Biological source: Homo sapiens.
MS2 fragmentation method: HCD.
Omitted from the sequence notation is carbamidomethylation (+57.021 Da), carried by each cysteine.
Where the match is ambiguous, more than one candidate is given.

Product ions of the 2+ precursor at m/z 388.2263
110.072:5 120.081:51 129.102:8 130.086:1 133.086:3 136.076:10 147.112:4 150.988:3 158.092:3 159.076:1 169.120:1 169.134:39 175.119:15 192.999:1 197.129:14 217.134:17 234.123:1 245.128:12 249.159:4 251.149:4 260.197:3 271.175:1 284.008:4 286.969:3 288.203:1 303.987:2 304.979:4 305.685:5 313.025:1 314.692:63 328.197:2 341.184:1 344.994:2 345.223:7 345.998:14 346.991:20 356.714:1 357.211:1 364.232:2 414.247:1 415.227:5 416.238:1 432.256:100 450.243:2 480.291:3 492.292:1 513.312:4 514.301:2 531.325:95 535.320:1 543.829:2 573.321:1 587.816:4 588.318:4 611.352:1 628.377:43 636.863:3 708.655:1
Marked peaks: y4 = 432.256, y5 = 531.325, y6^2 = 314.692, immonium F = 120.081, y6 = 628.377, int(PV-CO) = 169.134, a2 = 217.134, y1 = 175.119, int(PV) = 197.129, b2 = 245.128, y3 = 345.223, y4-NH3 = 415.227, y6-H2O^2 = 305.685, y5-H2O = 513.312, y1-NH3 = 158.092, y3-NH3 = 328.197, y5-NH3 = 514.301, y2-NH3 = 271.175, y6-NH3 = 611.352, y2 = 288.203, int(VSGL) = 357.211, int(PVSG) = 341.184, y4-H2O = 414.247
Putative peptide: FPVSGLR [0.99]
Mods: none
Calculated mass: 774.4388 Da
Intensity explained: 79%
Protein match: Phosphoethanolamine/phosphocholine phosphatase (PHOSPHO1, Q8TCT1)
Position in protein: 5-11
Taxon: Homo sapiens
Order not shown by the fragments: none